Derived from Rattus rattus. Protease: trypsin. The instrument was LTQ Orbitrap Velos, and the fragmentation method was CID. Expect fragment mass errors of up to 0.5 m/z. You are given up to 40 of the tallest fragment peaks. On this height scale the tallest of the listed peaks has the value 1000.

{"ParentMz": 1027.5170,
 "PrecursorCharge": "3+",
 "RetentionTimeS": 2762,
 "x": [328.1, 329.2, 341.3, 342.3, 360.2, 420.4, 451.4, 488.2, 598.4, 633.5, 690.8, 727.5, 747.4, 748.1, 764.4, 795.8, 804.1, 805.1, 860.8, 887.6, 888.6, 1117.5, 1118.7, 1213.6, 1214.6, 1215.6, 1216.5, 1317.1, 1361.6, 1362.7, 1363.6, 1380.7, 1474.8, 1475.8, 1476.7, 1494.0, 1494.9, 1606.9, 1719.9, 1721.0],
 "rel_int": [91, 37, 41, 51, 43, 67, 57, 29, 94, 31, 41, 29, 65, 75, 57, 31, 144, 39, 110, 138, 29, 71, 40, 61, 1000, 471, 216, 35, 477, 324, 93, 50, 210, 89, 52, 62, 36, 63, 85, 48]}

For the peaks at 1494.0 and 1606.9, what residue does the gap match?
The gap comes to 112.9. The residue that fits is leucine or isoleucine (L/I), residue mass 113.1.

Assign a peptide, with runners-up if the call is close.
(itraq8)-DRTSGTVEDDLIIFPDDC(cam)EFK(itraq8) (prob. 99%)

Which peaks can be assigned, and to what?
1214.6,y7
1361.6,y8
1215.6,y7 13C
1362.7,y8 13C
1474.8,y9
804.1,b12 2+
887.6,y4
860.8,b13 2+
598.4,y2
1719.9,b13
1117.5,y6
420.4,b1
1606.9,b12
1494.0,b11
764.4,b4
451.4,y1
1380.7,b10
1721.0,b13 13C
690.8,b10 2+
1118.7,y6 13C
1494.9,b11 13C
633.5,b9 2+
888.6,y4 13C
727.5,y3